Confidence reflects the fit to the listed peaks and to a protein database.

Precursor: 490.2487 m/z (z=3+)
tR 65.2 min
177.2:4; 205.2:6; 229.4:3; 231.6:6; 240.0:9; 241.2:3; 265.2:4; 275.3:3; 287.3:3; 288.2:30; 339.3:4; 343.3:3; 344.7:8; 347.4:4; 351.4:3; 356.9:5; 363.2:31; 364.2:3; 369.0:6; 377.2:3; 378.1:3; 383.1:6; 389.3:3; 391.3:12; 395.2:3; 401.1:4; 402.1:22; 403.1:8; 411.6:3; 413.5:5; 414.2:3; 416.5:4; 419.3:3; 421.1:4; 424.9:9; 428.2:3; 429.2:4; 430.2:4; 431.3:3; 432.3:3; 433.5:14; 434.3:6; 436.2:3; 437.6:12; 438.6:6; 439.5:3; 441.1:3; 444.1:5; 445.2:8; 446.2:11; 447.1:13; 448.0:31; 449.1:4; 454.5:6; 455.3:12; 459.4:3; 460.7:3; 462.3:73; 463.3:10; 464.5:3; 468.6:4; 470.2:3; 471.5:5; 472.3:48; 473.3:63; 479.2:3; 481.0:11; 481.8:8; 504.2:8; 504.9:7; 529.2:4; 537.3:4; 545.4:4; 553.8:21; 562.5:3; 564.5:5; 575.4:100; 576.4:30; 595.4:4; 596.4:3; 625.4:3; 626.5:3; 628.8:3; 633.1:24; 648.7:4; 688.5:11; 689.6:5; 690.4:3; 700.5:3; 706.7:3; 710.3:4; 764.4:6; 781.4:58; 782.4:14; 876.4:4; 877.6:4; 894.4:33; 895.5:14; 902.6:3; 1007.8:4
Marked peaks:
363.2	y(3) +SEK
462.3	y(4) +V
575.4	y(5) +L
288.2	y(5)++
688.5	y(6) +I
344.7	y(6)++
633.1	y(11)++
205.2	b(2) +GF
595.4	b(5) +NFE
710.3	b(6) +D
781.4	b(7) +A
391.3	b(7)++
894.4	b(8) +I
448.0	b(8)++
553.8	b(10)++ +LV
445.2	y(4)-NH3
364.2	y(3) 13C
463.3	y(4) 13C
576.4	y(5) 13C
689.6	y(6) 13C
782.4	b(7) 13C
895.5	b(8) 13C
Best candidate: GFNFEDAILVSEK (confidence 0.99)
Modified residues: none
Formula: C67H101N15O22
Monoisotopic mass: 1467.7246 Da
Mass error: -0.2 ppm
Intensity explained: 52%
Backbone bonds with an ion: 7 of 12
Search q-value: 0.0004
Neutral mass: 1467.724 Da
Residues the ladder does not order: G1-F2, N3-E5, S11-K13

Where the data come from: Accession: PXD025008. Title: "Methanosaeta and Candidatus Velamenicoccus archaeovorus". Experimental condition: run type: fraction series; organism: Methanosaeta and Candidatus Velamenicoccus archaeovorus (enrichment culture); material: cells; medium: methanogenic medium with limonene as carbon source; fraction: gel slice 01. Digestion of the proteins employed trypsin. Mass spectrometer LTQ Orbitrap Velos, fragmentation CID. Fragments were measured at unit resolution, so match them within 0.5 m/z.